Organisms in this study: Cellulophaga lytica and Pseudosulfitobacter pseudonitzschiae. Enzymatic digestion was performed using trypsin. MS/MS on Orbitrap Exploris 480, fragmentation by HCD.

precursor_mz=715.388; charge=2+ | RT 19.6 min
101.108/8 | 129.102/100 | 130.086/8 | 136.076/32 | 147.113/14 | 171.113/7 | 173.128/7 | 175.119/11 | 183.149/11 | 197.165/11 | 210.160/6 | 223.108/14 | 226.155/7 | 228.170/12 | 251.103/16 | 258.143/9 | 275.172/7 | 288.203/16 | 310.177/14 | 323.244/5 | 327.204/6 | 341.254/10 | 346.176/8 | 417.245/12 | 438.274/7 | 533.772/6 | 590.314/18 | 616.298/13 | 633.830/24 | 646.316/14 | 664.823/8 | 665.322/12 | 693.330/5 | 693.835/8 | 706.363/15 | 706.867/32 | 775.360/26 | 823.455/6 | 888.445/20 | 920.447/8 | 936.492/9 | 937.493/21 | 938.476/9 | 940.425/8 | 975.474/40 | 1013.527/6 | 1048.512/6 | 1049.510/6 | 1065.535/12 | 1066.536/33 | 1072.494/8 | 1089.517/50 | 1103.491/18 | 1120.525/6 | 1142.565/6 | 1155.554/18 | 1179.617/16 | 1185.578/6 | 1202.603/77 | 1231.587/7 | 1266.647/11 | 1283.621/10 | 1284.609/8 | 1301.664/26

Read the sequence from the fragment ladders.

At charge 2+, a precursor m/z of 715.388 gives a neutral mass of 1428.761 Da.

y ladder as read from the C-terminus, with water plus a proton (19.018) as the base:
y1 175.119: +156.101 = R
y2 288.203: +113.084 = L/I
y3 417.245: +129.042 = E
y5 646.316: +229.071 = a gap, perhaps D + N
y6 775.360: +129.044 = E
y7 888.445: +113.085 = L/I
y8 975.474: +87.029 = S
y9 1089.517: +114.043 = N
y10 1202.603: +113.086 = L/I
y11 1301.664: +99.061 = V
Step from the final y ion to the whole peptide (MH+): 128.10 = K

b series from the N-terminal end, starting value H+ (1.007):
b2 228.170: +227.163 = a gap, perhaps K + V
b3 341.254: +113.084 = L/I
b ion 1013.527: +672.273 = residues left unassigned
b ion 1142.565: +129.038 = E
The last b ion falls 269.19 short of MH+ minus water, which corresponds to a gap, perhaps L/I + R

The steps fix KVLNSLE<229.071>ELR, where a mass stands for residues that they leave open. Any L could be I.

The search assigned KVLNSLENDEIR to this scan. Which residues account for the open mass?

229.071: ND, 229.070 by calculation
Peptide mass: 1428.757 Da (calculated).

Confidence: near certain
Fragment matches:
101.108,a1
175.119,y1
210.160,b2-H2O
228.170,b2
288.203,y2
323.244,b3-H2O
327.204,int. VLN
341.254,b3
417.245,y3
438.274,b4-NH3
646.316,y5
706.867,prec-NH3++
775.360,y6
888.445,y7
975.474,y8
1013.527,b9
1072.494,y9-NH3
1089.517,y9
1142.565,b10
1185.578,y10-NH3
1202.603,y10
1301.664,y11